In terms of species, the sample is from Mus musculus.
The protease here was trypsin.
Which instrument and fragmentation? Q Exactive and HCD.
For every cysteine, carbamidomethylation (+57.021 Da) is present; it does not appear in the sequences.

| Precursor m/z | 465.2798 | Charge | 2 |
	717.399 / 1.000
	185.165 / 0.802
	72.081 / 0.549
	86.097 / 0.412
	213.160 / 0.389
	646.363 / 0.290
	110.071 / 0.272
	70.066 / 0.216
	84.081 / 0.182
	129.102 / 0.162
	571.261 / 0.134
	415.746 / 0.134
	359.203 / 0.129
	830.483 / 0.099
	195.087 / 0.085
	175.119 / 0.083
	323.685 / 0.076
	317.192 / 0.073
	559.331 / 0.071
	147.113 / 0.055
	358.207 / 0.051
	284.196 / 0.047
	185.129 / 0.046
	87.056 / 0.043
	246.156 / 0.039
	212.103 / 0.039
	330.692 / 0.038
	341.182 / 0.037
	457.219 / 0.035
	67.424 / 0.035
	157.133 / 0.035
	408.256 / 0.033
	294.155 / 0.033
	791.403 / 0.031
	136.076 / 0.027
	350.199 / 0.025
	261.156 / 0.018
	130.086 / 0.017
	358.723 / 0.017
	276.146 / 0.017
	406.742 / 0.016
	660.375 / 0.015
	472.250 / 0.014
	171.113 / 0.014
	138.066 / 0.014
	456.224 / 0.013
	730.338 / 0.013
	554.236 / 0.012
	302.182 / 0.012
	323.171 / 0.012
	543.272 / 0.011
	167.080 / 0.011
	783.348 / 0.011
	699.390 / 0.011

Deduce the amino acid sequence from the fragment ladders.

The neutral mass is 928.545 Da for the 2+ precursor at m/z 465.2798.

y ions: C-terminus first, starting mass water plus a proton (19.018):
y1 175.119: +156.101 = R
y2 246.156: +71.037 = A
y3 317.192: +71.036 = A
y ion 559.331: +242.139 = maybe E + L/I, or K + N; order not shown
y ion 646.363: +87.032 = S
y ion 717.399: +71.036 = A
y ion 830.483: +113.084 = L/I
Spacing between the final y ion and MH+: 99.07 = V

b ions: N-terminus first, starting mass one proton (1.007):
b2 213.160: +212.153 = maybe L/I + V; order not shown
b3 284.196: +71.036 = A

From these steps alone: VLAS<gap 242.139>AAR. Each L may be isoleucine.

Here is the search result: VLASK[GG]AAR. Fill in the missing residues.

K[GG] weighs 242.138, for the gap of 242.139.
The peptide's calculated mass is 928.545 Da.

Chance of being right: 99%
Fragment matches: {"y6+": 717.40, "a2+": 185.17, "Imm-V": 72.08, "Imm-L/I": 86.10, "b2+": 213.16, "y5+": 646.36, "y7++": 415.75, "y6++": 359.20, "y7+": 830.48, "y1+": 175.12, "y5++": 323.69, "y3+": 317.19, "y4+": 559.33, "b3+": 284.20, "internal-LA": 185.13, "y2+": 246.16, "internal-LA-CO": 157.13, "y6-H2O++": 350.20, "y7-H2O++": 406.74, "internal-ASK[GG]A": 472.25, "y6-H2O+": 699.39}